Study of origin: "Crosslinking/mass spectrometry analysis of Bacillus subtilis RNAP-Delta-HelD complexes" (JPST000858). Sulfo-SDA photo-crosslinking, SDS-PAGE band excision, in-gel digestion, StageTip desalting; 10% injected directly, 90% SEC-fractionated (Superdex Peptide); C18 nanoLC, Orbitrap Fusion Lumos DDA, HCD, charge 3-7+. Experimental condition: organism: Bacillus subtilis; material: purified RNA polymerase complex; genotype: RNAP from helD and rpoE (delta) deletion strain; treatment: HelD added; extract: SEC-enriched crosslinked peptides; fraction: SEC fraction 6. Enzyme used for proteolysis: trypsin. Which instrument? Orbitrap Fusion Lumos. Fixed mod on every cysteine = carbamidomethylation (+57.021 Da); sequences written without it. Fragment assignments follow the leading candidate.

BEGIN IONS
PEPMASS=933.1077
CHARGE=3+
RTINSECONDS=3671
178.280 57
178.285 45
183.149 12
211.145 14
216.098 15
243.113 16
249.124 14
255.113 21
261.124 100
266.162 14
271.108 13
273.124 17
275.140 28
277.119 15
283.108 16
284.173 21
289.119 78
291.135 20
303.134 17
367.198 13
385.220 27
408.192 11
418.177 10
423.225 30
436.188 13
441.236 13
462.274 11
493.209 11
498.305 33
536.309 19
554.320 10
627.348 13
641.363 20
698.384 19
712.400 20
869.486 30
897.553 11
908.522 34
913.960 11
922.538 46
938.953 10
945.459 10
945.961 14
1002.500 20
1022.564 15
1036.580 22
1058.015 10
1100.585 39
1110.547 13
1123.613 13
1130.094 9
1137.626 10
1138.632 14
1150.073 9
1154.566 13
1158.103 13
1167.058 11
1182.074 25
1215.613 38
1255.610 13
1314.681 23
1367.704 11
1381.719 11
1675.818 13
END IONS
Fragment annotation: 284.173 is y2, 385.220 is y3, 498.305 is y4, 627.348 is y5, 698.384 is y6, 908.522 is y8, 1022.564 is y9, 277.119 is b2, 266.162 is y2-H2O, 249.124 is a2
Match: EFFESSQLSQFMDQANPLAELTHK
Assignment confidence: 0.90
Modified residues: none; Molecular formula: C124H185N31O41S; Monoisotopic mass: 2796.3065 Da; Precursor error: -1.9 ppm; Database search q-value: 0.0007